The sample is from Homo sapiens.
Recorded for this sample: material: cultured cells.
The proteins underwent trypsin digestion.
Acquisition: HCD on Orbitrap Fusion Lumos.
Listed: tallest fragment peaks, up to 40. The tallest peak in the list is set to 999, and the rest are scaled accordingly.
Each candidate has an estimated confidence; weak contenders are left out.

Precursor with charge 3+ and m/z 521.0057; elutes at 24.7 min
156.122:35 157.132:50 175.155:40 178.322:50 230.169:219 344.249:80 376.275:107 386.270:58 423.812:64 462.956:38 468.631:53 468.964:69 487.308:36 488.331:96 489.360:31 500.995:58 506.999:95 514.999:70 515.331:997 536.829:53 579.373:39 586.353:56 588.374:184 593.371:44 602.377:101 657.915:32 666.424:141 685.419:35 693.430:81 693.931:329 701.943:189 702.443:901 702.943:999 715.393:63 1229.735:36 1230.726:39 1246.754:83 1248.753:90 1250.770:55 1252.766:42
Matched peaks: y1 376.275, y2 489.360, y3^2 423.812, y4^2 488.331, y6^2 588.374, b1 386.270, b3 586.353, b4 715.393, b5^2 536.829, b6^2 593.371, y6-18^2 579.373, prec-18^3 514.999, prec-17^3 515.331, cleaved tag 230.169
Candidate: [+229.1629]-RAEEK[+229.1629]IK[+229.1629] (99%)
Modified residues: a TMT 6/10/11-plex tag on the N-terminus, a TMT 6/10/11-plex tag on K5 and a TMT 6/10/11-plex tag on K7; Monoisotopic mass: 1559.9968 Da; Precursor mass error: -1.0 ppm; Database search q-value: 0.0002; Protein match: Large ribosomal subunit protein uL15 (RPL27A, P46776); Residues: 132-138; Species: Homo sapiens; Precursor neutral mass: 1559.995 Da; Stretches of unproven order: A2-E3